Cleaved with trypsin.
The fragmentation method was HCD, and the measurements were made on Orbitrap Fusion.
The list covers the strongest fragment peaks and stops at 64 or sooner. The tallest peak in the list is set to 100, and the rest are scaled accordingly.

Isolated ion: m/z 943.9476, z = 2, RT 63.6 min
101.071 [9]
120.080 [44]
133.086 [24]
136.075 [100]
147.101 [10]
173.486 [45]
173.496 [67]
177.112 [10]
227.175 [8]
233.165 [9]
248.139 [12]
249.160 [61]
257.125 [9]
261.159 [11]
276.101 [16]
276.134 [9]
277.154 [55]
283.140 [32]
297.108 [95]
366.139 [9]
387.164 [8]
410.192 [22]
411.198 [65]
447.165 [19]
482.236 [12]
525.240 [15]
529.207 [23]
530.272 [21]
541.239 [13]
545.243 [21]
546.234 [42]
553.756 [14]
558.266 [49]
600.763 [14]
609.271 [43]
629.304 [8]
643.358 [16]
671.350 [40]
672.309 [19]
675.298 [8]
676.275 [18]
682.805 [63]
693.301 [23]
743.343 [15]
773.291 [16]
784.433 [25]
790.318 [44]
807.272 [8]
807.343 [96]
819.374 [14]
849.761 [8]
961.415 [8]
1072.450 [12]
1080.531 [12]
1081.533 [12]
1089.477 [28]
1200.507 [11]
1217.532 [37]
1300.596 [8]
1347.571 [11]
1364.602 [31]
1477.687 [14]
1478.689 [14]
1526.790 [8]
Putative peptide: M[+15.9949]GAGNVFNPGQQFILYD
Conf.: almost certain, 99%
Mods: oxidation on M1 | Molecular formula: C85H123N21O26S | Precursor error: +7.3 ppm | Cleavages seen: 11 of 16 | Neutral mass: 1885.881 Da | Order not fixed by the main ion series: M1-A3, G4-N5, P9-G10, Y16-D17
Matched peaks: Y immonium at 136.08 | b8 at 807.34 | y2 at 297.11 | PGQQ internal at 411.20 | LY-CO internal at 249.16 | LY internal at 277.15 | PGQQF internal at 558.27 | F immonium at 120.08 | b8-NH3 at 790.32 | b6 at 546.23 | PGQQFI internal at 671.35 | b12 at 1217.53 | PGQ internal at 283.14 | b13 at 1364.60 | b11 at 1089.48 | b6-NH3 at 529.21 | b7 at 693.30 | y3 at 410.19 | b5 at 447.17 | b7-NH3 at 676.28 | b3 at 276.10 | b8-CH4SO at 743.34 | b14 isotope at 1478.69 | b14 at 1477.69 | y9 isotope at 1081.53 | y9 at 1080.53 | QF-CO internal at 248.14 | b6-CH4SO at 482.24 | b11-NH3 at 1072.45 | b13-NH3 at 1347.57 | FI internal at 261.16 | b12-NH3 at 1200.51 | QF internal at 276.13 | FI-CO internal at 233.17 | QQ internal at 257.13 | Q immonium at 101.07 | IL internal at 227.18 | b7-CH4SO at 629.30 | b10 at 961.42